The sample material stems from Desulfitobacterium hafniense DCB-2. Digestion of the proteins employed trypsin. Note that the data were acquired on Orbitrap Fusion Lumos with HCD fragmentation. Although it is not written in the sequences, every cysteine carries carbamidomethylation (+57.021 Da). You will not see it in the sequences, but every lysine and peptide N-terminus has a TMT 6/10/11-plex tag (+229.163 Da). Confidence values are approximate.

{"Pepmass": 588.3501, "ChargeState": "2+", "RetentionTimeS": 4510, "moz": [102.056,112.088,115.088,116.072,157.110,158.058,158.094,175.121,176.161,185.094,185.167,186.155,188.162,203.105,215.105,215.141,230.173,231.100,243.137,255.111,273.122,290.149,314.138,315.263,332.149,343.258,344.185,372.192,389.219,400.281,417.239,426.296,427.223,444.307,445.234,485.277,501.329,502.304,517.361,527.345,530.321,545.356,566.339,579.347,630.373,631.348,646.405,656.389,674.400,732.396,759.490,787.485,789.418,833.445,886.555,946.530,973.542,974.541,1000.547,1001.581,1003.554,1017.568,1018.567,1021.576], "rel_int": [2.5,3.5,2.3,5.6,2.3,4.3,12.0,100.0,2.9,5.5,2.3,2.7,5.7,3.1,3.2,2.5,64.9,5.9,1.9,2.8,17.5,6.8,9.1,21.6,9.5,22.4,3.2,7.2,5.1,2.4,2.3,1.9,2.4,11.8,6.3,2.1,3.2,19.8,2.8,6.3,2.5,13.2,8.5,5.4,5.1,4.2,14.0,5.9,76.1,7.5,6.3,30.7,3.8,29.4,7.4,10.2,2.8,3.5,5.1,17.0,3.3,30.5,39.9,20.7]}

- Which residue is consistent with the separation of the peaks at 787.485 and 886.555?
  The separation is 99.070, consistent with valine (V) at residue mass 99.068.

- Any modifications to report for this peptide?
  None.

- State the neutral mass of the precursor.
  That works out to 1174.686 Da: (m/z − 1.00728) × 2.

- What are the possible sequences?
  ITTEIVDR
Confidence: 0.99
Alternative assignments: none

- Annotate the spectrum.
  y1 = 175.121, y2 = 290.149, y3 = 389.219, y4 = 502.304, y5 = 631.348, y6 = 732.396, y7 = 833.445, b1 = 343.258, b2 = 444.307, b3 = 545.356, b4 = 674.400, b5 = 787.485, b6 = 886.555, b7 = 1001.581, y1-H2O = 157.110, y1-NH3 = 158.094, y2-NH3 = 273.122, y3-NH3 = 372.192, y4-NH3 = 485.277, b2-H2O = 426.296, b3-H2O = 527.345, b4-H2O = 656.389, a1 = 315.263, a3 = 517.361, a4 = 646.405, a5 = 759.490, precursor-H2O(2+) = 579.347, int(TT-H2O) = 185.094, int(TT) = 203.105, int(VD) = 215.105, int(EI-CO) = 215.141, int(TE) = 231.100, int(EI) = 243.137, int(TTE-H2O) = 314.138, int(TTE) = 332.149, int(TEI) = 344.185, int(TTEI) = 445.234, imm. E = 102.056, imm. R-NH3 = 112.088, whole tag = 230.173

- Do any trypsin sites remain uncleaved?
  There are none.

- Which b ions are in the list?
  b1, b2, b3, b4, b5, b6 and b7.

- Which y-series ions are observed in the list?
  y1, y2, y3, y4, y5, y6 and y7.